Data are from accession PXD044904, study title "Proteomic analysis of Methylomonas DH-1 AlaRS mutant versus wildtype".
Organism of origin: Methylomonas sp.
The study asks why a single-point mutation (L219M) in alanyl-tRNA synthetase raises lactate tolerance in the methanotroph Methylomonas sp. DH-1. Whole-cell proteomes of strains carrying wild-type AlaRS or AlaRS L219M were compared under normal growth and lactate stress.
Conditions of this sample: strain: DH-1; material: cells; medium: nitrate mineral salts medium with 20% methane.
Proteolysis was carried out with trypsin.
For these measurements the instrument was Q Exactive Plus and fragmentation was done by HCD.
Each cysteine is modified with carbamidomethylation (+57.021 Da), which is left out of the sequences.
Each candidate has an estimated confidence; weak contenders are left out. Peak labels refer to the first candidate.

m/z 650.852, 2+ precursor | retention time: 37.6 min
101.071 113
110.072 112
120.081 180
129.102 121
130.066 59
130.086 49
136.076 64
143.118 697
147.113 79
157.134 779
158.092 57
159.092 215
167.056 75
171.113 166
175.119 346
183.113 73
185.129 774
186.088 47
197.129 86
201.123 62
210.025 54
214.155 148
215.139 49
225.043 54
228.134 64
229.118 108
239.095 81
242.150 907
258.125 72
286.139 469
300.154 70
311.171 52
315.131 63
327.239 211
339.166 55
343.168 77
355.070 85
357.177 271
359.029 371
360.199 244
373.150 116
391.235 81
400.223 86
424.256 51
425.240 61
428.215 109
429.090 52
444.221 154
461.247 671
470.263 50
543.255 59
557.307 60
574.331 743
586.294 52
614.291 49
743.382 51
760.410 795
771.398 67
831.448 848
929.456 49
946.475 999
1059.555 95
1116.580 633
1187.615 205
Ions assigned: {"y1 +R": 175.119, "y3 +GQ": 360.199, "y4 +T": 461.247, "y5 +I": 574.331, "y6 +W": 760.410, "y7 +A": 831.448, "y8 +D": 946.475, "y9 +L": 1059.555, "y10 +G": 1116.580, "y11 +A": 1187.615, "b2 +LA": 185.129, "b3 +G": 242.150, "b5 +LD": 470.263, "y1-NH3": 158.092, "y4-NH3": 444.221, "y5-NH3": 557.307, "y6-NH3": 743.382, "y8-NH3": 929.456, "a2": 157.134, "a3": 214.155, "internal-GL-CO": 143.118, "internal-GL": 171.113, "internal-GQ": 186.088, "internal-IT-H2O": 197.129, "internal-LD-CO": 201.123, "internal-IT": 215.139, "internal-LD": 229.118, "internal-AW": 258.125, "internal-GLD": 286.139, "internal-LDA": 300.154, "internal-AGLD": 357.177, "internal-DAW": 373.150, "imm. Q": 101.071, "imm. W": 159.092}
Peptide call: LAGLDAWITGQR (99%)
PTMs: none
Calculated monoisotopic mass: 1299.6935 Da
Bond coverage: 10 of 11
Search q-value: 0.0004
Observed mass: 1299.689 Da